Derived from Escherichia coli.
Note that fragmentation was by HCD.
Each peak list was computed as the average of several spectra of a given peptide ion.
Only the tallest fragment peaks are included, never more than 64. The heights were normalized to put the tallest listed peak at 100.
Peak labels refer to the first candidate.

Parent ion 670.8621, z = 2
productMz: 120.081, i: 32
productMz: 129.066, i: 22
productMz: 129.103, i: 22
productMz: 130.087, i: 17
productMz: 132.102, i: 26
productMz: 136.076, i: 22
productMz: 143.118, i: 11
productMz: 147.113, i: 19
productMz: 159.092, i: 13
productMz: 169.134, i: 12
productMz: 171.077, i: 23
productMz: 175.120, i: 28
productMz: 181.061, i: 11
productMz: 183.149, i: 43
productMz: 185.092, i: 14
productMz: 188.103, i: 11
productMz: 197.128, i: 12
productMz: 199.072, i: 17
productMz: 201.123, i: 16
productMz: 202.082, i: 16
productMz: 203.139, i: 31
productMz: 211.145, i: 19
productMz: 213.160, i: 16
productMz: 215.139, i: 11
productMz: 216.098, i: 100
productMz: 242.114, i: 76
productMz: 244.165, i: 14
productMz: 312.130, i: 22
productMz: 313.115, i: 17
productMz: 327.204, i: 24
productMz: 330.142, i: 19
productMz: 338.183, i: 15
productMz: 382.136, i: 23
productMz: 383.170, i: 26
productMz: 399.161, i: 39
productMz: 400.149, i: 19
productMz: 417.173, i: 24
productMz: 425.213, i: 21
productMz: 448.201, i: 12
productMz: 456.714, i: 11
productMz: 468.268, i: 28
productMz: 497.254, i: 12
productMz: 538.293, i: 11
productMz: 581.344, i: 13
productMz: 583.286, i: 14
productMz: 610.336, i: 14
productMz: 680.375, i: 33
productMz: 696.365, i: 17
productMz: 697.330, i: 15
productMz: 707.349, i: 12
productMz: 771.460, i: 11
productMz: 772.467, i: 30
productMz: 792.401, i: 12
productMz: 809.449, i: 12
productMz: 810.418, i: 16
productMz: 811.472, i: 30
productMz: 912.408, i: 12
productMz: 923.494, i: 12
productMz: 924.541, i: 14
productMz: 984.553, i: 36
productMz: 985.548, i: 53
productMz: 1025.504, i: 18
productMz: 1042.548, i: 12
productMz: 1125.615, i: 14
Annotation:
132.102 y1
188.103 a2
199.072 b2-NH3
203.139 y2
216.098 b2
312.130 b3-H2O
313.115 b3-NH3
327.204 y6²⁺
330.142 b3
338.183 int SHI
383.170 int ASSH
399.161 b4-H2O
400.149 b4-NH3
417.173 b4
425.213 int SSHI
448.201 b9-NH3²⁺
456.714 b9²⁺
583.286 b6-H2O
811.472 y8
912.408 b9
924.541 y9
1025.504 b10
1125.615 y11
Best hit: TNNSIASSHILAL (prob. 99%)
Molecular formula: C57H97N17O20
Explained intensity: 39%
Bond coverage: 9 of 12
Source protein: Nucleoside-specific channel-forming protein Tsx (tsx, P0A927)